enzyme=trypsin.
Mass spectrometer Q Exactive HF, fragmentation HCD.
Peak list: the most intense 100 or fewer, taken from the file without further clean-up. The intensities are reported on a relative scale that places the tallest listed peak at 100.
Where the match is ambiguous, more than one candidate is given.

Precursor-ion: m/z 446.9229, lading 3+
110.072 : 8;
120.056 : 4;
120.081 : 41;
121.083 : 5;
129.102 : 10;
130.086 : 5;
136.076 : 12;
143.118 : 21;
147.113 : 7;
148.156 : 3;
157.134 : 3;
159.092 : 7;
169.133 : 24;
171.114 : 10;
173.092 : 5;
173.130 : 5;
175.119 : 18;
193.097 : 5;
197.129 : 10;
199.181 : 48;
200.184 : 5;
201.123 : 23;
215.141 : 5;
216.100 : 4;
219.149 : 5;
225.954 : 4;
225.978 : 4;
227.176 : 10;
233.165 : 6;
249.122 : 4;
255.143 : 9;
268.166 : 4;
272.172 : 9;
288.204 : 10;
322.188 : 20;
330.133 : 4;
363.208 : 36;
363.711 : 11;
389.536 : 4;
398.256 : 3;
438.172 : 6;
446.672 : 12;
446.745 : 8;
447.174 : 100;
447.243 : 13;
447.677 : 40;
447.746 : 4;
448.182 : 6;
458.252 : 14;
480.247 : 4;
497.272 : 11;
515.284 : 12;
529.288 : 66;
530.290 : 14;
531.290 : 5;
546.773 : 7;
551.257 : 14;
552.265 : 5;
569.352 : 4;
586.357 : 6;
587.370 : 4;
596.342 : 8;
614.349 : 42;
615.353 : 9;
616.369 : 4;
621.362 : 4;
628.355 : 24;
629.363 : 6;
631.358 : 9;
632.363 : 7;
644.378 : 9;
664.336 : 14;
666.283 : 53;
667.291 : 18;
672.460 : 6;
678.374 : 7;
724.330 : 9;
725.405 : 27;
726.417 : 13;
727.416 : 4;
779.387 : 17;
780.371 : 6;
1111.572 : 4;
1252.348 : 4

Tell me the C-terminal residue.
R = arginine.

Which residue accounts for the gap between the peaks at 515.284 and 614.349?
The separation is 99.065, consistent with valine (V) at residue mass 99.068.

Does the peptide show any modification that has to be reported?
No modifications to list.

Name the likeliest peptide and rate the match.
1) KGELSVPVAWPR (confidence 99%)

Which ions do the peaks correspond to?
159.092 -> W immonium | 175.119 -> y1+ | 255.143 -> y2-NH3+ | 268.166 -> internal-PVA | 272.172 -> y2+ | 363.208 -> y6++ | 363.711 -> y6++ iso1 | 458.252 -> y3+ | 497.272 -> b5-H2O+ | 515.284 -> b5+ | 529.288 -> y4+ | 530.290 -> y4+ iso1 | 531.290 -> y4+ iso2 | 586.357 -> a6+ | 596.342 -> b6-H2O+ | 614.349 -> b6+ | 615.353 -> b6+ iso1 | 628.355 -> y5+ | 629.363 -> y5+ iso1 | 725.405 -> y6+

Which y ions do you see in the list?
y1, y2, y3, y4, y5 and y6.

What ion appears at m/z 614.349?
m/z 614.349 is labelled b6+, which refers to the first 6 residues (KGELSV), charge 1+.

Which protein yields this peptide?
Carboxylic ester hydrolase (SMAX5B_015133, A0A2U9CEF5), residues 523 to 534 (not unique: other genes encoding it, 1).